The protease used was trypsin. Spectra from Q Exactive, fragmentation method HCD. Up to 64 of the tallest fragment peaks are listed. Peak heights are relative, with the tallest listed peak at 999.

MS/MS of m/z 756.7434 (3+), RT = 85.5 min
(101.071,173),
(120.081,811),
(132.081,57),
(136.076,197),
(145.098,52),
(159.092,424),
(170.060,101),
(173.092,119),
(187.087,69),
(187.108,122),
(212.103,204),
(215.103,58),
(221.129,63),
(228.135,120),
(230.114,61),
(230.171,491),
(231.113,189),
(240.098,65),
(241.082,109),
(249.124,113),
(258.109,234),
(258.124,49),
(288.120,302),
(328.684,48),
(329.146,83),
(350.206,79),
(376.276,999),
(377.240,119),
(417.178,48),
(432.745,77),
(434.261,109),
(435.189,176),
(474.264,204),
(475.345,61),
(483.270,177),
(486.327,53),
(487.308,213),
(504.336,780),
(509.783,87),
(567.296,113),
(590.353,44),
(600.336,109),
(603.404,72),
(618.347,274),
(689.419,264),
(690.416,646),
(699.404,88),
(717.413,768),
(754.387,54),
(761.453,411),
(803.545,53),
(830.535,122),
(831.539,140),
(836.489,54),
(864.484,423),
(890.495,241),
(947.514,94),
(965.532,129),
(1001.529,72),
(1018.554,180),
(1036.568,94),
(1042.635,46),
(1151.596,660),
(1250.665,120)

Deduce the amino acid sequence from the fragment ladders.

Taking the precursor at m/z 756.7434 with its charge of 3+, we get a neutral mass of 2267.208 Da.

The y series is read from the C-terminus and starts from water plus a proton (19.018):
y1 376.276: +357.258 = K(+229.16)
y2 504.336: +128.060 = Q
y3 690.416: +186.080 = W
y4 761.453: +71.037 = A
y5 890.495: +129.042 = E
y6 1018.554: +128.059 = Q
Delta mass, final y ion to intact peptide (MH+): 1249.66 = unidentified residues

From a start of one proton (1.007), the b ions read from the N-terminal end:
b1 377.240: +376.233 = F with the terminal +229.16
b2 434.261: +57.021 = G
b4 618.347: +184.086 = perhaps P + S (order unknown)
b5 717.413: +99.066 = V
b6 864.484: +147.071 = F
b7 965.532: +101.048 = T
b8 1036.568: +71.036 = A
b9 1151.596: +115.028 = D
b10 1250.665: +99.069 = V

From these steps alone: (+229.16)-FG{184.086}VFTADVQEAWQK(+229.16).

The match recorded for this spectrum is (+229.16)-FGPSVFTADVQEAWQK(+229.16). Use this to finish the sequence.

184.086: PS, 184.085 by calculation
Peptide mass: 2267.199 Da (calculated).

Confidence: 99%
Identified fragments: y1 +K(+229.16) at 376.276 | y2 +Q at 504.336 | y3 +W at 690.416 | y4 +A at 761.453 | y5 +E at 890.495 | y6 +Q at 1018.554 | y6++ at 509.783 | b1 +(+229.16)-F at 377.240 | b2 +G at 434.261 | b4 +PS at 618.347 | b5 +V at 717.413 | b6 +F at 864.484 | b7 +T at 965.532 | b8 +A at 1036.568 | b9 +D at 1151.596 | b10 +V at 1250.665 | y2-H2O at 486.327 | y2-NH3 at 487.308 | y6-NH3 at 1001.529 | b4-H2O at 600.336 | b5-H2O at 699.404 | b7-H2O at 947.514 | a4 at 590.353 | a5 at 689.419 | a6 at 836.489 | int. TA-CO at 145.098 | int. TA at 173.092 | int. SV at 187.108 | int. DV at 215.103 | int. FT-CO at 221.129 | int. VQ at 228.135 | int. QE-CO at 230.114 | int. FT-H2O at 231.113 | int. QE-H2O at 240.098 | int. FT at 249.124 | int. QE at 258.109 | int. AW at 258.124 | int. TAD at 288.120 | int. QEA at 329.146 | int. FTAD at 435.189 | imm Q at 101.071 | imm F at 120.081 | imm W at 159.092 | tag ion at 230.171